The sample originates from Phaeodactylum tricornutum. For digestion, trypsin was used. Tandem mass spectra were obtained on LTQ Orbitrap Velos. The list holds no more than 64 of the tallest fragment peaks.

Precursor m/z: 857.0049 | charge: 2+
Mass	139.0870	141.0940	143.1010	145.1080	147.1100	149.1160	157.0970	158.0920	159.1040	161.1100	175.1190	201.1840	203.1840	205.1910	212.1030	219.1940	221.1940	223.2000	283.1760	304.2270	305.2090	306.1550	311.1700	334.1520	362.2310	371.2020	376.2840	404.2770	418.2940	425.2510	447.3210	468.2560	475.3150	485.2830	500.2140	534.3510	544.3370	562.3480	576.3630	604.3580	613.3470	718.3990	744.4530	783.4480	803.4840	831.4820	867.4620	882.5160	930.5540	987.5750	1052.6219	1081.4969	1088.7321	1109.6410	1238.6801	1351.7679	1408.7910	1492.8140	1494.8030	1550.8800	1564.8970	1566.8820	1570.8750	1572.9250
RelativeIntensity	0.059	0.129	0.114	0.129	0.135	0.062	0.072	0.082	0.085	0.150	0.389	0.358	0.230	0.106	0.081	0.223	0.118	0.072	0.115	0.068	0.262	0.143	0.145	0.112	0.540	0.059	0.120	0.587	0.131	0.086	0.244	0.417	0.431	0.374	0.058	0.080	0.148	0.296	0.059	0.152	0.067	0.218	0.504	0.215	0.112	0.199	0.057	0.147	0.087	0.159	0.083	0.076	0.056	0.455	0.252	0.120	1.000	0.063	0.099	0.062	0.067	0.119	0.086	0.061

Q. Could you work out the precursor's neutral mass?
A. The neutral mass is 1711.995 Da, from (m/z − 1.00728) × 2.

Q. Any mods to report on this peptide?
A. The answer is yes: an iTRAQ 8-plex tag on the N-terminus.

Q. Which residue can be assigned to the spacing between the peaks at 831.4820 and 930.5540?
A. The spacing of 99.0720 matches valine (V), whose residue mass is 99.0684.

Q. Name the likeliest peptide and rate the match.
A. [+304.2054]-GLEGGLVGLQPGGVR (0.99)

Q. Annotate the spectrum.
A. y1 175.12 | y5 485.28 | y6 613.35 | y8 783.45 | y9 882.52 | y11 1052.62 | y12 1109.64 | y13 1238.68 | y14 1351.77 | b1 362.23 | b2 475.32 | b3 604.36 | b5 718.40 | b6 831.48 | b7 930.55 | b8 987.58 | y1-NH3 158.09 | y4-NH3 371.20 | y5-NH3 468.26 | a2 447.32 | a3 576.36 | int. VG 157.10 | int. PGG 212.10 | int. PGGV 311.17

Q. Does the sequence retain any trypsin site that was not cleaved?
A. Missed sites: 0.

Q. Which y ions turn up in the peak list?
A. y1, y5, y6, y8, y9, y11, y12, y13 and y14.

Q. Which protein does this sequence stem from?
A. peptidylprolyl isomerase (PTTT1_LOCUS14884, A0A8J9S3Z4), residues 78 to 92.